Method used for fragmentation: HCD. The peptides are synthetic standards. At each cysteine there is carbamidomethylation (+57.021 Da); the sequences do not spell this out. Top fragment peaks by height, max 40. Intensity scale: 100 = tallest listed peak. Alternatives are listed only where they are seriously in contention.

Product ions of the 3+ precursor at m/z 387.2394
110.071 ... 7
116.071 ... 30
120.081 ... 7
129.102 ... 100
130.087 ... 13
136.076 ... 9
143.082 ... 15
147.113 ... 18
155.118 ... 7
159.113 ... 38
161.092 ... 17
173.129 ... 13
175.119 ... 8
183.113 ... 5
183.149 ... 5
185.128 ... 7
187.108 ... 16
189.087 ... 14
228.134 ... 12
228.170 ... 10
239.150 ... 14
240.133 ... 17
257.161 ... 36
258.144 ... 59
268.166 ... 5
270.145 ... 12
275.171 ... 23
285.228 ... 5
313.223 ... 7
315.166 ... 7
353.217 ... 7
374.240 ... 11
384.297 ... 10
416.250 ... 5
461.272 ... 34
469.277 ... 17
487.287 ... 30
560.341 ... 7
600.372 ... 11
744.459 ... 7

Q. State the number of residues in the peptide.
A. The peptide has 11 residues.

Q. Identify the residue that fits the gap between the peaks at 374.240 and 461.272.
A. The gap is 87.032, which matches serine (S), residue mass 87.032.

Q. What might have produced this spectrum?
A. STVKALVSVQK
Reliability: very strong
Other possibilities: none close

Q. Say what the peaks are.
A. 129.102 y1-H2O | 130.087 y1-NH3 | 147.113 y1 | 159.113 int. VS-CO | 161.092 a2 | 185.128 int. AL | 187.108 int. VS | 189.087 b2 | 228.134 int. VQ | 228.170 int. VK | 257.161 y2-H2O | 258.144 y2-NH3 | 270.145 b3-H2O | 275.171 y2 | 313.223 int. KAL | 315.166 int. SVQ | 374.240 y3 | 416.250 b4 | 461.272 y4 | 469.277 b5-H2O | 487.287 b5 | 560.341 y5 | 600.372 b6 | 744.459 y7

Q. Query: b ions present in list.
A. b2, b4, b5 and b6.